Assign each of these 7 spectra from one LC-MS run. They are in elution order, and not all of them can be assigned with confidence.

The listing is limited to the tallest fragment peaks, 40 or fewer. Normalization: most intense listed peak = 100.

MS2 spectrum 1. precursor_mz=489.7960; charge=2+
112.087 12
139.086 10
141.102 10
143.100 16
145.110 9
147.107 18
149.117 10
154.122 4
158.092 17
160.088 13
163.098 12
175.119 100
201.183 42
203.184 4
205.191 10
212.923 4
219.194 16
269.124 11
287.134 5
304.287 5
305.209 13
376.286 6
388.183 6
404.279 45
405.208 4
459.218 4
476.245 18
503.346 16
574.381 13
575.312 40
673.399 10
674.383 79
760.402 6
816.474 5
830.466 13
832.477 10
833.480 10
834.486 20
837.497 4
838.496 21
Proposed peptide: no peptide assigned

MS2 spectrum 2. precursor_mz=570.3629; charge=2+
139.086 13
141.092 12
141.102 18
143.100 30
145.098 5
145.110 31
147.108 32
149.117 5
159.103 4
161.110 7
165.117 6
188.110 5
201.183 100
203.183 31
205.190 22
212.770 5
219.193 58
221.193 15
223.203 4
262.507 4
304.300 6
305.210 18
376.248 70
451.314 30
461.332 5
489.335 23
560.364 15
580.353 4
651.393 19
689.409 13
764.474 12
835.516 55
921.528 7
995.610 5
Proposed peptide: unknown

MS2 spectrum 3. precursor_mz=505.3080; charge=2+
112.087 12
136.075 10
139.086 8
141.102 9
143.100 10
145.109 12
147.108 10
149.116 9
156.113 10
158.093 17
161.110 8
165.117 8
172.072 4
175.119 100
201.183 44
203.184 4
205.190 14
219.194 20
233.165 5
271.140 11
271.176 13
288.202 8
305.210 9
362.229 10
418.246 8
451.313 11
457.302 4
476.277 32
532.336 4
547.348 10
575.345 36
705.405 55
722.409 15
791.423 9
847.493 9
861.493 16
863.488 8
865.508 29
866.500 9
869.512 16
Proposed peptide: unidentified

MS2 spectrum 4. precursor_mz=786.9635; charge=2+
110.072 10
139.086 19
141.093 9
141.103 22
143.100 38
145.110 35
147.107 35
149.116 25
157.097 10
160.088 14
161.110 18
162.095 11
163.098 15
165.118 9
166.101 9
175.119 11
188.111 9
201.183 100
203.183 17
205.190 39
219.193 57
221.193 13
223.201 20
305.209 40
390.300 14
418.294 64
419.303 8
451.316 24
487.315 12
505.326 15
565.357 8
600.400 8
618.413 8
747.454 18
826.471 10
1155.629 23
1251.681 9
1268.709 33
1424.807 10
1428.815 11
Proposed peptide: (+304.21)-IFNLSGGEK(+304.21)
Conf.: 30%
Other possibilities: another sequence or form [70%]
Identified fragments:
390.300  a1
418.294  b1
451.316  y1
565.357  b2
1155.629  y8

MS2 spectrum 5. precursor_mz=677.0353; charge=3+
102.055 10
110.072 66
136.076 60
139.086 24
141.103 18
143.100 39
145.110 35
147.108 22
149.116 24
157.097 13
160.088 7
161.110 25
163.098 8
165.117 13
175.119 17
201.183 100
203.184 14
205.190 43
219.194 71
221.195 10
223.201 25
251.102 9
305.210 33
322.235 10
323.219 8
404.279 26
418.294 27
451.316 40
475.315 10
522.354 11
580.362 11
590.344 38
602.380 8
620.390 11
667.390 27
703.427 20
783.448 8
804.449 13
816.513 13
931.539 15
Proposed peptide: not identified

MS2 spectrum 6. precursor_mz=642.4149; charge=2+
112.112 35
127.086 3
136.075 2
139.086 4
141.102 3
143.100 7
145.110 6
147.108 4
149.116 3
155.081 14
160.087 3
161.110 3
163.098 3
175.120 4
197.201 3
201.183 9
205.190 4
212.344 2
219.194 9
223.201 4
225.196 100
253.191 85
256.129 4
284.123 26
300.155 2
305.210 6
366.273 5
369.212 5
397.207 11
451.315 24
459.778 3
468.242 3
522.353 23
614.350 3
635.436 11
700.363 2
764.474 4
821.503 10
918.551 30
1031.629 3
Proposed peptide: unknown

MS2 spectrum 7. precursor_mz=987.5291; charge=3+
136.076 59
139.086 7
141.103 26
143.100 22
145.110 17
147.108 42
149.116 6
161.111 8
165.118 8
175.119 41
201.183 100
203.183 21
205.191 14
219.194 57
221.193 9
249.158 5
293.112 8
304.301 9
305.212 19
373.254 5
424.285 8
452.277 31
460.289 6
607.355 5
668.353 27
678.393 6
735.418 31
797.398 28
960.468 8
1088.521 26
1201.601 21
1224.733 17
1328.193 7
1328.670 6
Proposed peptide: not identified

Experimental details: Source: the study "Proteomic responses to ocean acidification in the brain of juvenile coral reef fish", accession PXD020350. The sample was prepared from Acanthochromis polyacanthus. Sample details: material: whole brain; time: juvenile, 5 weeks old; extract: protein, tryptic peptides, SCX fractionated; mixed channels: control and elevated CO2 (short-term, long-term, inter-generational) for sensitive and tolerant parental phenotypes. Proteins were proteolysed with trypsin. Mass spectrometer: Q Exactive HF.